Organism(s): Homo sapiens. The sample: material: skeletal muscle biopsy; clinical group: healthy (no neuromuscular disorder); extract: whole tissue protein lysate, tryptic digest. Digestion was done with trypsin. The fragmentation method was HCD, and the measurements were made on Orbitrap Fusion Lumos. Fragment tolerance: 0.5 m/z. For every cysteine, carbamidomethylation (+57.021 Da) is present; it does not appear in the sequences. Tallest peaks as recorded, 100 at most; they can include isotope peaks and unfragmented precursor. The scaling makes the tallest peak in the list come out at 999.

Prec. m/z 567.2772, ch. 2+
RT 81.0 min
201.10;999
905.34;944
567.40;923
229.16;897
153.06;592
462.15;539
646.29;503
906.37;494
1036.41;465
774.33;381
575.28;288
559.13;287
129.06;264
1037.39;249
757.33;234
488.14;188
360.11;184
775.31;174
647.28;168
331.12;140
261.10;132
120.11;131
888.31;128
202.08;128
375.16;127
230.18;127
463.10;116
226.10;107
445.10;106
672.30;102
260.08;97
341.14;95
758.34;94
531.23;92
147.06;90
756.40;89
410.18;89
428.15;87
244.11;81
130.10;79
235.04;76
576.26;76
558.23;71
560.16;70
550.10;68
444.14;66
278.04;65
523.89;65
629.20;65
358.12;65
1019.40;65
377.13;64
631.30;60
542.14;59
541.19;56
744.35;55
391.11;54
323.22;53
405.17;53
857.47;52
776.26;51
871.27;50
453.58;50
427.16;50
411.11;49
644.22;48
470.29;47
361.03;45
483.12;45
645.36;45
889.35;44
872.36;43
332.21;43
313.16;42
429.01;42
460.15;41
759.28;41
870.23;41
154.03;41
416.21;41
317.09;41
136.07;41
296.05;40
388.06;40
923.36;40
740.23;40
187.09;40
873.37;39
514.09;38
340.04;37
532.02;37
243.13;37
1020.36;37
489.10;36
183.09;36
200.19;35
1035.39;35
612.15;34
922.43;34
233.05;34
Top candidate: KTQSNNAENK - very likely
Molecular formula: C44H76N16O19 | Theoretical neutral mass: 1132.5473 Da | Error: -6.5 ppm | Matched intensity: 15% | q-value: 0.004
What each peak is:
m/z 129.06: y1-H2O
m/z 147.06: y1
m/z 243.13: y2-H2O
m/z 244.11: y2-NH3
m/z 261.10: y2
m/z 341.14: b3-NH3
m/z 358.12: b3
m/z 427.16: b4-H2O
m/z 428.15: b4-NH3
m/z 445.10: b4
m/z 531.23: a5
m/z 541.19: b5-H2O
m/z 542.14: b5-NH3
m/z 559.13: b5
m/z 560.16: b5 iso1
m/z 575.28: y5
m/z 576.26: y5 iso1
m/z 672.30: y6-NH3
m/z 744.35: b7